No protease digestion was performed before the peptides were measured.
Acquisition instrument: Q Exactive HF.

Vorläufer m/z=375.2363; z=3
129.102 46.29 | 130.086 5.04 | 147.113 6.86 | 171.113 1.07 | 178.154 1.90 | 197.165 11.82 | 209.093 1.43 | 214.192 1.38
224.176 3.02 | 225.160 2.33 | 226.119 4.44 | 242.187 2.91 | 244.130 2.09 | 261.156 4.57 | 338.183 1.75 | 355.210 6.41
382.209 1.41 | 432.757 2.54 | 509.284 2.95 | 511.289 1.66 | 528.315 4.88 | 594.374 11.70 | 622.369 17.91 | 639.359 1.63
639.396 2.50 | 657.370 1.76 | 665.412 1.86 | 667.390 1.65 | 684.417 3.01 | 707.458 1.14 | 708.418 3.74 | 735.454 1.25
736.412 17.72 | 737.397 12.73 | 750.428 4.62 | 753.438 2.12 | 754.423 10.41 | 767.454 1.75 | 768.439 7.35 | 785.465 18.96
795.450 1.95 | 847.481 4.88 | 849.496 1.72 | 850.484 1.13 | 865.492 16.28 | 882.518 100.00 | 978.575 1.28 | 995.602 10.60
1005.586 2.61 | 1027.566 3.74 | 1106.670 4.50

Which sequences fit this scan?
{"KLPTRPGLNK": "99%"}

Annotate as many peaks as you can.
129.102	y1-H2O
130.086	y1-NH3
147.113	y1
171.113	int. GL
214.192	a2
224.176	b2-H2O
225.160	b2-NH3
242.187	b2
244.130	y2-NH3
261.156	y2
355.210	int. PTR
382.209	int. PGLN
432.757	y8-H2O++
509.284	int. PTRPG
511.289	y5-NH3
528.315	y5
622.369	int. PTRPGL
667.390	y6-NH3
684.417	y6
767.454	y7-H2O
768.439	y7-NH3
785.465	y7
865.492	y8-NH3
882.518	y8
978.575	y9-NH3
995.602	y9